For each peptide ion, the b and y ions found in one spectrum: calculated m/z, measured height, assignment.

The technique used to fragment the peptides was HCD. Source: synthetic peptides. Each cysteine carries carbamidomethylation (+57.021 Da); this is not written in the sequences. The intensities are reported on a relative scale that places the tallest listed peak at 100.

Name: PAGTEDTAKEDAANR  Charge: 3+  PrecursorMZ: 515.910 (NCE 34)
169.097 | 56 b2
175.119 | 57 y1
226.119 | 21 b3
289.162 | 13 y2
327.166 | 9 b4
360.199 | 17 y3
402.204 | 19 y7++
431.236 | 90 y4
437.723 | 7 y8++
488.246 | 15 y9++
545.760 | 11 y10++
546.263 | 100 y5
571.236 | 18 b6
629.283 | 4 b13++
660.805 | 4 y12++
672.284 | 10 b7
675.306 | 93 y6
689.316 | 21 y13++
724.834 | 12 y14++
743.321 | 4 b8
803.401 | 38 y7
874.438 | 21 y8
975.485 | 10 y9
1090.512 | 8 y10
1219.555 | 2 y11

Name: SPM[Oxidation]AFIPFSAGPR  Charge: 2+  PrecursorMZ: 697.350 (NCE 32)
185.092 | 5 b2
329.193 | 3 y3
332.127 | 5 b3
403.165 | 15 b4
487.262 | 2 y5
550.233 | 15 b5
634.331 | 2 y6
653.834 | 7 y12++
663.317 | 4 b6
731.383 | 100 y7
844.468 | 31 y8
991.536 | 32 y9
1062.573 | 29 y10
1209.609 | 7 y11

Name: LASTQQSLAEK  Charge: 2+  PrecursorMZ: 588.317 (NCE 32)
147.113 | 14 y1
185.128 | 71 b2
272.160 | 14 b3
276.155 | 12 y2
347.193 | 23 y3
373.208 | 2 b4
402.217 | 8 y7++
452.740 | 8 y8++
460.277 | 10 y4
496.256 | 7 y9++
501.267 | 2 b5
531.775 | 3 y10++
547.309 | 31 y5
629.325 | 2 b6
675.367 | 38 y6
716.357 | 4 b7
803.426 | 34 y7
904.473 | 29 y8
991.505 | 100 y9
1062.543 | 30 y10

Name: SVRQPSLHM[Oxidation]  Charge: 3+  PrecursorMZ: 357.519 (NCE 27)
166.053 | 35 y1
172.108 | 4 b3++
187.108 | 18 b2
236.137 | 11 b4++
284.664 | 4 b5++
300.644 | 34 y5++
303.112 | 55 y2
328.180 | 2 b6++
343.209 | 50 b3
416.196 | 33 y3
442.724 | 100 y7++
453.251 | 7 b8++
471.267 | 69 b4
492.258 | 23 y8++
503.228 | 40 y4
600.281 | 31 y5
655.352 | 2 b6
768.436 | 4 b7

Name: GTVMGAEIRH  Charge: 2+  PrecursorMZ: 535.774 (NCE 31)
156.077 | 27 y1
159.076 | 7 b2
258.145 | 15 b3
312.178 | 6 y2
341.685 | 5 y6++
389.185 | 2 b4
407.205 | 27 y7++
425.262 | 14 y3
456.740 | 14 y8++
507.263 | 2 y9++
554.305 | 12 y4
625.342 | 14 y5
682.363 | 100 y6
813.404 | 58 y7
912.472 | 9 y8
915.472 | 11 b9

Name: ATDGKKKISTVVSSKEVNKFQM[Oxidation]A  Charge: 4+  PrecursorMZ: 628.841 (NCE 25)
421.758 | 50 b8++
565.332 | 100 b11++
692.350 | 100 y12++
759.425 | 50 b21+++
780.758 | 50 y21+++

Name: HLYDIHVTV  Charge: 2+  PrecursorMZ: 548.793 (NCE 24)
110.071 | 16 Imm-H
219.134 | 16 y2
251.150 | 33 b2
318.202 | 5 y3
390.195 | 100 b6++
414.214 | 2 b3
439.730 | 88 b7++
455.261 | 4 y4
490.253 | 65 b8++
529.241 | 24 b4
568.345 | 12 y5
642.325 | 13 b5
683.372 | 2 y6
779.383 | 17 b6
846.436 | 20 y7
878.452 | 10 b7
959.520 | 6 y8